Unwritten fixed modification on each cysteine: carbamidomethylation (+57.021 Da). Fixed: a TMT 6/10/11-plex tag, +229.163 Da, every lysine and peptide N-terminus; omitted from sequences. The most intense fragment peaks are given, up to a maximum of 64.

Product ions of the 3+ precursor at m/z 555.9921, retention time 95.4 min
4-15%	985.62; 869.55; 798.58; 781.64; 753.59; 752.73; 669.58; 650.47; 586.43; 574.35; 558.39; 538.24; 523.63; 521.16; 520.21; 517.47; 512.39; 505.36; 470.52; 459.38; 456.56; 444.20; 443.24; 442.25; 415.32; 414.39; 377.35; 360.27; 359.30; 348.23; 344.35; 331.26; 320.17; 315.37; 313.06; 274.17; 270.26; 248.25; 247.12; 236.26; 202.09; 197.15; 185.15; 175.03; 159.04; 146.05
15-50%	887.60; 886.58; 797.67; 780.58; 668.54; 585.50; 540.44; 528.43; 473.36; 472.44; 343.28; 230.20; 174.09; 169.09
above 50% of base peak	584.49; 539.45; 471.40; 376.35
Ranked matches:
  LQLPVW[Dioxidation]EYK 90%
Elemental formula: C74[13C]8H126N14[15N]2O20; Theoretical neutral mass: 1664.9543 Da; Share of listed intensity explained: 58%; Bond coverage: 8 of 8; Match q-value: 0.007; Protein: ATP-dependent RNA helicase DHX15 (DHX15, O43143); Position in protein: 135-143; Organism: Homo sapiens; Measured neutral mass: 1664.954 Da
Assigned peaks: 584.49 -> b3 | 471.40 -> b2 | 376.35 -> y1 | 539.45 -> y2 | 585.50 -> b3 13C | 668.54 -> y3 | 343.28 -> b1 | 886.58 -> y4 | 540.44 -> y2 13C | 472.44 -> b2 13C | 780.58 -> b5 | 377.35 -> y1 13C | 236.26 -> b2 2+ | 781.64 -> b5 13C | 315.37 -> a1 | 669.58 -> y3 13C | 985.62 -> y5 | 359.30 -> y1-NH3 | 270.26 -> y2 2+ | 650.47 -> y3-H2O | 869.55 -> y4-NH3

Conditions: Sampled organism(s): Homo sapiens. The proteins were cleaved with trypsin. Acquisition: HCD on Orbitrap Fusion. MS2 resolution: low (0.5 m/z tolerance).